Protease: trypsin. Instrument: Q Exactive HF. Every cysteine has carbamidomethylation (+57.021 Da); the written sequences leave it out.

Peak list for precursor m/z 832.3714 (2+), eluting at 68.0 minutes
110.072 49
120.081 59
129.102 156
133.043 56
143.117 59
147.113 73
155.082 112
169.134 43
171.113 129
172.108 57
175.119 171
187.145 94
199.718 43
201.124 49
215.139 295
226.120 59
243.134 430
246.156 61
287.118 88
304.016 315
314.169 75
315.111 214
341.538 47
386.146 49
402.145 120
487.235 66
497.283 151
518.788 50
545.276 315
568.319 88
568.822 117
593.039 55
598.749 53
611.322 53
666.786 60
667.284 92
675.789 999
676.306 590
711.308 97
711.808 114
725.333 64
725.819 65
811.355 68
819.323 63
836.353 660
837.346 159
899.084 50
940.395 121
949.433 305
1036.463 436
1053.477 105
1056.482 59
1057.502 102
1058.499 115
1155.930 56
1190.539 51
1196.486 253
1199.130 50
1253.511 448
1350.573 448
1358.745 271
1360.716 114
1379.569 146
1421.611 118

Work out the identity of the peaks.
y1 +R 175.119, y2 +A 246.156, y5 +GNQ 545.276, y6 +M 676.306, y7 +C 836.353, y8 +L 949.433, y9 +S 1036.463, y10 +C 1196.486, y10++ 598.749, y11 +G 1253.511, y12 +P 1350.573, y12++ 675.789, y13 +A 1421.611, y13++ 711.308, b2 +LE 243.134, b3 +A 314.169, y7-NH3 819.323, y12-H2O++ 666.786, y12-NH3++ 667.284, a2 215.139, internal PG 155.082, internal SL 201.124, internal APG 226.120, internal PGC 315.111, internal APGC 386.146, internal PGCS 402.145, imm(C(cam)) 133.043, y13++ isotope 711.808

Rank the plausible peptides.
LEAPGCSLCMGNQAR - 0.99